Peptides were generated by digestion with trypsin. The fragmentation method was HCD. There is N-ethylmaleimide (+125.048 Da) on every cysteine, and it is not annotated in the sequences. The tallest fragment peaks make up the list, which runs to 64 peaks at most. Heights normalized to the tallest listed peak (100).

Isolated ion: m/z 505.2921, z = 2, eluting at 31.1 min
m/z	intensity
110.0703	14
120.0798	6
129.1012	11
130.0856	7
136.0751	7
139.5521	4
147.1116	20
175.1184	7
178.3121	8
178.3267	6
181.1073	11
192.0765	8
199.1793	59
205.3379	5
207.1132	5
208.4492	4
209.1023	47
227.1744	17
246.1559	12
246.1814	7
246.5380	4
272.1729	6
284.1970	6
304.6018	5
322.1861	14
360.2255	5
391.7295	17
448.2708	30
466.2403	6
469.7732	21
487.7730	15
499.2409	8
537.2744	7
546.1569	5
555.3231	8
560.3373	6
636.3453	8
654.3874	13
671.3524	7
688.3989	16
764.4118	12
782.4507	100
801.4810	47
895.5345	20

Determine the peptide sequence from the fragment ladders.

The precursor, m/z 505.2921 with charge state 2+, has neutral mass 1008.570 Da.

y-ion ladder, read starting at the C-terminus, from H2O plus a proton (19.018):
y1 147.1116: +128.0938 = K
y2 246.1814: +99.0698 = V
y3 360.2255: +114.0441 = N
y5 560.3373: +200.1118 = a gap (could be L/I + S, or T + V, in either order)
y6 688.3989: +128.0616 = Q
y7 801.4810: +113.0821 = L/I
From: last y ion; to: whole peptide (MH+); difference: 208.10 = a gap (could be A + H, in either order)

The b series is read from the N-terminus and starts from a proton (1.007):
b2 209.1023: +208.0950 = a gap (could be A + H, in either order)
b3 322.1861: +113.0838 = L/I
b5 537.2744: +215.0883 = a gap (could be N + T, or Q + S, in either order)
b7 764.4118: +227.1374 = a gap (could be A + R, or L/I + N, or Q + V, in either order)
MH+ minus water minus the last b ion: 227.15 = a gap (could be A + R, or K + V, in either order)

Joining the ladders at b 537.2744 and y 560.3373: 87.03 = S
Joining the ladders at b 537.2744 and y 360.2255: 113.08 = L/I

That gives [208.0950]LQSLNVK; these steps do not settle the rest. Read L as L or I.

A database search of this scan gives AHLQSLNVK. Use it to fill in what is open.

AH accounts for the 208.0950 gap (calc. 208.096).
The whole peptide comes to 1008.572 Da, against 1008.570 measured.

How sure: 0.99
Labelled peaks: imm. H at 110.07, y1-H2O at 129.10, y1-NH3 at 130.09, y1 at 147.11, a2 at 181.11, b2 at 209.10, y2 at 246.18, b3 at 322.19, y3 at 360.23, int(HLQS) at 466.24, y8++ at 469.77, b5 at 537.27, y5 at 560.34, y6 at 688.40, b7 at 764.41, y7 at 801.48